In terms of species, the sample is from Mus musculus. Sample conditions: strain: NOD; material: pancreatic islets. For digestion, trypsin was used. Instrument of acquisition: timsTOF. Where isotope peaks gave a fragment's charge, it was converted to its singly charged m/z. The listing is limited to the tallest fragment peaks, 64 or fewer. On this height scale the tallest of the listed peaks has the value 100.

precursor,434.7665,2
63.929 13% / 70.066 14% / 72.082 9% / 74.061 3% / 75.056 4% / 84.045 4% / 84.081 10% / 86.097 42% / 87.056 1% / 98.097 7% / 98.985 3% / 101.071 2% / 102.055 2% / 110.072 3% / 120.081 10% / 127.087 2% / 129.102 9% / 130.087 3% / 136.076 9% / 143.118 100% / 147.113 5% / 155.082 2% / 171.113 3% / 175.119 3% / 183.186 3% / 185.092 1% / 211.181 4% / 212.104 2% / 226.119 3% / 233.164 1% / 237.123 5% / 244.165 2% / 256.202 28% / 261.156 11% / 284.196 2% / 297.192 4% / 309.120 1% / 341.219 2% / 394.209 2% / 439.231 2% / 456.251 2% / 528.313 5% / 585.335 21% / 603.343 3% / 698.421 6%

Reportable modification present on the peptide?
Modified: yes (carbamidomethylation on the N-terminus).

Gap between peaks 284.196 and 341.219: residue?
Difference 57.023, in line with glycine (G) (residue mass 57.021).

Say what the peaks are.
147.113  y1 +K
261.156  y2 +N
528.313  y5 +PGL
585.335  y6 +G
698.421  y7 +L
171.113  b1 +[Carbamidomethyl]-I
284.196  b2 +L
341.219  b3 +G
129.102  y1-H2O
130.087  y1-NH3
143.118  a1
256.202  a2
127.087  internal-GP-CO
155.082  internal-GP
212.104  internal-GPG
70.066  imm P
84.081  imm K-NH3
86.097  imm L/I
87.056  imm N

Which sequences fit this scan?
[Carbamidomethyl]-ILGPGLNK
Chance of being right: 0.90
Close rivals: -